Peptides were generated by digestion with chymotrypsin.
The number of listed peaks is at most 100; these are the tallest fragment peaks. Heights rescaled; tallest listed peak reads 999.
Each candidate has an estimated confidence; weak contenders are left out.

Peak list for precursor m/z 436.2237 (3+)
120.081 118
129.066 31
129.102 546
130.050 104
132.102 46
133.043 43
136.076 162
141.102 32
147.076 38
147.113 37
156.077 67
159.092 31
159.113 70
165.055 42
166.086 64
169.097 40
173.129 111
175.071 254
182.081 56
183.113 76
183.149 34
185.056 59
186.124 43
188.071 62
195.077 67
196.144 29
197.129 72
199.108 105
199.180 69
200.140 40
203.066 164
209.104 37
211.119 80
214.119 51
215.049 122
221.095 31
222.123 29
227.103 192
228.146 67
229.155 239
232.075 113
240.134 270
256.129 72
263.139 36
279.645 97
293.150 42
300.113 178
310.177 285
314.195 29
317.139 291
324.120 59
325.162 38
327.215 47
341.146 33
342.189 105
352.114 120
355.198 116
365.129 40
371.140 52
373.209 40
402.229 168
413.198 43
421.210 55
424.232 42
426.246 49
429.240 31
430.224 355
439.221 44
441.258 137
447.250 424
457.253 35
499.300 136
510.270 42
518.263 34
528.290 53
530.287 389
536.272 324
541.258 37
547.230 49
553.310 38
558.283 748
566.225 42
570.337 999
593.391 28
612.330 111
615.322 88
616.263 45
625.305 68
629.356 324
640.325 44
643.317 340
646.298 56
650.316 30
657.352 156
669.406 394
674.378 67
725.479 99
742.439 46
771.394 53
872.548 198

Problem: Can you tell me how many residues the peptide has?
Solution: 10 residues long.

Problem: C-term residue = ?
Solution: The residue is tyrosine (Y).

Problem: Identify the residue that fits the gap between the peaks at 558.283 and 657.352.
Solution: Observed 99.069, residue mass 99.068, matched to valine (V).

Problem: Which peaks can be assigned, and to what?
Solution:
a1+ 133.043
imm. Y 136.076
y2-NH3++ 147.076
y1+ 182.081
b4++ 279.645
y2-NH3+ 293.150
b2-NH3+ 300.113
y2+ 310.177
b2+ 317.139
int NPE 341.146
int PEK 355.198
a3+ 402.229
b3-NH3+ 413.198
y3-H2O+ 421.210
b3+ 430.224
y3+ 439.221
y4-H2O+ 518.263
a4+ 530.287
y4+ 536.272
b4-NH3+ 541.258
b4+ 558.283
a5+ 629.356
b5-NH3+ 640.325
y5+ 650.316
b5+ 657.352
b6+ 771.394

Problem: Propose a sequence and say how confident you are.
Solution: C[Carbamidomethyl]RIQVNPEKY
Confidence: secure, 99%
Next best: n/a

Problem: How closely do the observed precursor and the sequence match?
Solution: Against the calculated m/z of 436.2239, the error is -0.5 ppm.

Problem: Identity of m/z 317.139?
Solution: m/z 317.139 = b2+; the first 2 residues (CR), charge 1+.